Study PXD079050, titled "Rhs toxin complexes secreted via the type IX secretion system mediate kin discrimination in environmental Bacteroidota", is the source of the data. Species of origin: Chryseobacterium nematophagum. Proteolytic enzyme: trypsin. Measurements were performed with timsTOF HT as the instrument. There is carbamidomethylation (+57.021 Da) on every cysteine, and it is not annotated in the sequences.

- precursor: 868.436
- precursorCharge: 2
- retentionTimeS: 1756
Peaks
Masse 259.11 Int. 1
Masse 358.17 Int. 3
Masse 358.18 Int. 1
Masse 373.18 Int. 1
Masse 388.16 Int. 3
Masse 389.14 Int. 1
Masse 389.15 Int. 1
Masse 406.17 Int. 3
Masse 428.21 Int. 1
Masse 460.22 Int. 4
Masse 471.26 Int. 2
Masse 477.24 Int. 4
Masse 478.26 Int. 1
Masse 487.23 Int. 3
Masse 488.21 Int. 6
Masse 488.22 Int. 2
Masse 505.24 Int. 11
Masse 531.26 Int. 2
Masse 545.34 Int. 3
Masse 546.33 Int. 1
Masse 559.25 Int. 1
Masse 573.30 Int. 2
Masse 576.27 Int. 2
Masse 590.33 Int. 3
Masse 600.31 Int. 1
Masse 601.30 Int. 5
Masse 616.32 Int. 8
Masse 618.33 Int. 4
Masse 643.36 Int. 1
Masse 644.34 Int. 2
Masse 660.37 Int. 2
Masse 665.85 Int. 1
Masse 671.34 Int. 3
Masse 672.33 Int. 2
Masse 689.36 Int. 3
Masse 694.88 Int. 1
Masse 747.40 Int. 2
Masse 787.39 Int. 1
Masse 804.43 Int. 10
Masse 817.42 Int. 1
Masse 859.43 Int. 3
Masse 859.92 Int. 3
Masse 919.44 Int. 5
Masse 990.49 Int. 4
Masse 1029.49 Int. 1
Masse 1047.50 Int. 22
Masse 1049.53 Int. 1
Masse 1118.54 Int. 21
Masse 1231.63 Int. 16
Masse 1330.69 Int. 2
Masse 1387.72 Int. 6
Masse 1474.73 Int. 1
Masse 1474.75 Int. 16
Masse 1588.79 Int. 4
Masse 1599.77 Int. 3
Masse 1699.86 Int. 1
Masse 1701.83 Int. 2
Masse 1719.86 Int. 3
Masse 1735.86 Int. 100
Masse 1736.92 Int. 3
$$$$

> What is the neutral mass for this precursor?
The expression (m/z − 1.00728) × 2 evaluates to 1734.857 Da.

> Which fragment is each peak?
545.34 -> y4 | 660.37 -> y5 | 747.40 -> y6 | 804.43 -> y7 | 919.44 -> y8 | 990.49 -> y9 | 1047.50 -> y10 | 1118.54 -> y11 | 1231.63 -> y12 | 616.32 -> y12^2 | 1330.69 -> y13 | 665.85 -> y13^2 | 1387.72 -> y14 | 1474.75 -> y15 | 1588.79 -> y16 | 406.17 -> b4 | 505.24 -> b5 | 618.33 -> b6 | 689.36 -> b7 | 817.42 -> b9 | 787.39 -> y7-17 | 1029.49 -> y10-18 | 388.16 -> b4-18 | 389.15 -> b4-17 | 487.23 -> b5-18 | 488.21 -> b5-17 | 600.31 -> b6-18 | 601.30 -> b6-17 | 672.33 -> b7-17 | 477.24 -> a5 | 590.33 -> a6 | 859.43 -> prec-18^2 | 859.92 -> prec-17^2 | 1735.86 -> prec | 259.11 -> int NSG | 358.17 -> int NSGV

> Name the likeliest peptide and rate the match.
FNSGVIAGADGSDKIER - confident, 99%

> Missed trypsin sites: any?
missed=1; after K14.

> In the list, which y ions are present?
y4, y5, y6, y7, y8, y9, y10, y11, y12, y13, y14, y15 and y16.

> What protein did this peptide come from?
Peptidylprolyl isomerase (D1632_14250, A0A3M7L9P6), residues 335 to 351 (shared; other genes: 1).